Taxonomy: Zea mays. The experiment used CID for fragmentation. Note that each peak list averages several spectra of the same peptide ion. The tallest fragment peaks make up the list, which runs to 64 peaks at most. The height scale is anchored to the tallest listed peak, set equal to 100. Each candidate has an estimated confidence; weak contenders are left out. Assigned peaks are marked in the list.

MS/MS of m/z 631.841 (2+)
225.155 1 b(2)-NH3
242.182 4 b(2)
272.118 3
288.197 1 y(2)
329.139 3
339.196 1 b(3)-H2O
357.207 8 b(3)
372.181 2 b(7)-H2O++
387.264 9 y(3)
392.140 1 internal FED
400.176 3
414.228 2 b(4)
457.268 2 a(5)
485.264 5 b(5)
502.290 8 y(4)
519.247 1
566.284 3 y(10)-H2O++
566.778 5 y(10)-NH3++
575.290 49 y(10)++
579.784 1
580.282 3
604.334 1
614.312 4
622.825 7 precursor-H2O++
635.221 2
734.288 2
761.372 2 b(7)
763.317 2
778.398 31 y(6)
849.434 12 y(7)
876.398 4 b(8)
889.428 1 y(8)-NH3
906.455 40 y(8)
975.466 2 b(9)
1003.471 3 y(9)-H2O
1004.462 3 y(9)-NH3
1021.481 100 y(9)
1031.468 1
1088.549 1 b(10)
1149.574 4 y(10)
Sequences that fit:
1) LKDGAFEDVLR, very high, 99%
Elemental formula: C56H91N15O18 | Monoisotopic mass: 1261.6667 Da | Matched intensity: 92% | Cleavages seen: 9 of 10 | Protein: Sucrose synthase 2 (SUS1, P49036) | Protein's organism: Zea mays